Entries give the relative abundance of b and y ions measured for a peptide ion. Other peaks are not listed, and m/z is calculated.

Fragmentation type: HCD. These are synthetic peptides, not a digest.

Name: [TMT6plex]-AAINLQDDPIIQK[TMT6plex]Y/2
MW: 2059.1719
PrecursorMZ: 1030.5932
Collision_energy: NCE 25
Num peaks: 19
301.207 8 b1+
372.244 11 b2+
485.328 31 b3+
539.339 14 y2+
599.371 14 b4+
667.398 21 y3+
712.456 20 b5+
780.482 21 y4+
840.514 11 b6+
940.056 68 b13++
955.541 47 b7+
990.619 100 y6+
1070.568 87 b8+
1105.646 36 y7+
1220.672 19 y8+
1280.705 12 b10+
1348.731 12 y9+
1393.789 13 b11+
1461.815 13 y10+

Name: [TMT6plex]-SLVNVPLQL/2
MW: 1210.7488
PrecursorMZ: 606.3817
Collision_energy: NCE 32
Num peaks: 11
132.102 2 y1+
260.160 18 y2+
317.202 2 b1+
373.245 2 y3+
430.286 8 b2+
470.297 23 y4+
529.355 12 b3+
643.398 78 b4+
742.466 100 b5+
839.519 3 b6+
952.603 18 b7+

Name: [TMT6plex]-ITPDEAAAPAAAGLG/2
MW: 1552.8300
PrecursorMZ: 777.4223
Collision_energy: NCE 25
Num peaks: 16
189.123 2 y2+
246.145 1 y3+
317.182 3 y4+
343.254 2 b1+
388.219 3 y5+
444.302 2 b2+
556.309 21 y7+
627.346 3 y8+
785.424 3 b5+
856.461 6 b6+
927.498 17 b7+
998.536 100 b8+
1166.625 4 b10+
1237.663 4 b11+
1308.700 2 b12+
1365.721 4 b13+

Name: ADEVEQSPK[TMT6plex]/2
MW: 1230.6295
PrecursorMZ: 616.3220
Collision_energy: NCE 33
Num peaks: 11
187.071 25 b2+
316.114 40 b3+
376.276 23 y1+
415.182 13 b4+
473.328 100 y2+
544.225 7 b5+
560.361 47 y3+
688.419 34 y4+
759.316 6 b7+
817.462 38 y5+
916.530 4 y6+

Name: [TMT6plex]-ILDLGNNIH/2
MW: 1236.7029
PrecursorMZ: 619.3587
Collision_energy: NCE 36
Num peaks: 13
156.077 100 y1+
269.161 8 y2+
343.254 12 b1+
383.204 2 y3+
456.338 8 b2+
554.268 1 y5+
571.365 39 b3+
667.352 3 y6+
684.449 16 b4+
741.471 16 b5+
855.514 25 b6+
969.557 44 b7+
1082.641 8 b8+

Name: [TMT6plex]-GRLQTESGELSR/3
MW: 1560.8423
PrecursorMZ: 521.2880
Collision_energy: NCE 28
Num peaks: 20
175.119 35 y1+
222.150 7 b2++
262.151 4 y2+
278.692 6 b3++
324.669 3 y6++
342.721 8 b4++
375.235 34 y3+
393.245 6 b5++
457.766 31 b6++
501.283 11 b7++
504.278 7 y4+
529.793 6 b8++
556.377 4 b3+
561.299 14 y5+
594.315 100 b9++
648.331 31 y6+
650.857 37 b10++
694.373 43 b11++
777.374 6 y7+
878.421 9 y8+

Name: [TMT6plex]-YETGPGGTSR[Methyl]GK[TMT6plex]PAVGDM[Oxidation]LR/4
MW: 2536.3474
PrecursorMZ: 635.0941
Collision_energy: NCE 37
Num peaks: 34
175.119 24 y1+
288.203 5 y2+
389.200 2 y7++
393.234 8 b1+
435.238 12 y3+
437.726 2 y8++
522.276 15 b2+
555.310 5 b12+++
587.659 5 y15+++
607.287 3 y5+
611.340 7 b14+++
623.324 8 b3+
625.322 20 b10++
639.018 22 y17+++
644.363 10 b15+++
644.866 23 y10++
653.833 5 b11++
663.370 3 b16+++
672.700 31 y18+++
680.345 29 b4+
701.713 100 b17+++
706.355 2 y6+
715.714 6 y19+++
750.724 11 b18+++
788.419 11 b19+++
823.964 2 y13++
832.462 2 b12++
834.419 4 b6+
874.445 3 y8+
891.441 3 b7+
929.512 2 y16++
958.023 2 y17++
1008.547 2 y18++
1073.068 2 y19++

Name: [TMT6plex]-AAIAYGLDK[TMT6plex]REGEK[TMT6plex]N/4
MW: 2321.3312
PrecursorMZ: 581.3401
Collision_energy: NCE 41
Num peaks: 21
133.061 19 y1+
301.207 32 b1+
372.244 62 b2+
440.266 100 y7+++
481.267 5 y6++
485.328 66 b3+
490.319 16 y2+
506.645 4 b10+++
556.366 64 b4+
611.681 7 b13+++
619.361 11 y3+
659.896 14 y7++
674.718 11 y14+++
676.383 15 y4+
717.409 39 y8++
719.429 15 b5+
776.450 21 b6+
805.425 10 y5+
889.534 9 b7+
919.512 6 y12++
1004.561 39 b8+

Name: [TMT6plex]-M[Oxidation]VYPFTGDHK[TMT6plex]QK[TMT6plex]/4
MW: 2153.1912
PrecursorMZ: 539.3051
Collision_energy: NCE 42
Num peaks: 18
333.555 8 y4+++
376.276 39 y1+
377.206 57 b1+
390.905 4 y6+++
424.587 6 y7+++
431.300 26 y3++
476.274 100 b2+
499.829 71 y4++
504.334 25 y2+
505.961 6 y9+++
557.343 11 y5++
585.853 44 y6++
636.377 61 y7++
639.337 48 b3+
709.911 21 y8++
758.438 20 y9++
861.592 4 y3+
883.459 5 b5+

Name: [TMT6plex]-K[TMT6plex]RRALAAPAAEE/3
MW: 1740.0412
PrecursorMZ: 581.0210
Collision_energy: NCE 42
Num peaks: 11
148.060 77 y1+
372.268 5 b2++
450.319 11 b3++
485.837 7 b4++
542.379 17 b5++
577.898 29 b6++
613.417 61 b7++
661.943 54 b8++
697.461 100 b9++
732.980 26 b10++
797.501 7 b11++

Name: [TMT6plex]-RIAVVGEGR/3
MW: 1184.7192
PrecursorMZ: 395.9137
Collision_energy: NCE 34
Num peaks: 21
175.119 31 y1+
193.639 25 b1++
232.140 77 y2+
250.181 4 b2++
259.140 5 y5++
285.700 16 b3++
335.234 18 b4++
361.183 8 y3+
384.768 18 b5++
386.271 7 b1+
413.279 33 b6++
418.204 100 y4+
477.800 73 b7++
506.311 30 b8++
517.273 72 y5+
570.393 3 b3+
616.341 18 y6+
669.461 7 b4+
687.378 9 y7+
800.462 8 y8+
825.551 3 b6+

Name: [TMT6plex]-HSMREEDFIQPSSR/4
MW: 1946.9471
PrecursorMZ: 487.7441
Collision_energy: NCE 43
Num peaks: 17
175.119 13 y1+
223.622 3 y4++
227.634 2 b2++
262.151 4 y2+
349.183 9 y3+
367.229 5 b1+
371.205 4 b4++
372.176 2 b7+++
435.726 2 b5++
446.236 37 y4+
454.261 4 b2+
500.248 9 b6++
557.761 100 b7++
574.294 4 y5+
585.302 1 b3+
631.295 8 b8++
1114.515 3 b7+

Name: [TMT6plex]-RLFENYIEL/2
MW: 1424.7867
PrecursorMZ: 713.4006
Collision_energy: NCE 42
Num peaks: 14
132.102 13 y1+
261.145 1 y2+
386.271 11 b1+
388.237 37 b4++
445.258 100 b5++
499.355 3 b2+
526.790 31 b6++
583.332 7 b7++
646.424 4 b3+
647.853 4 b8++
775.466 18 b4+
889.509 55 b5+
1052.573 16 b6+
1165.657 1 b7+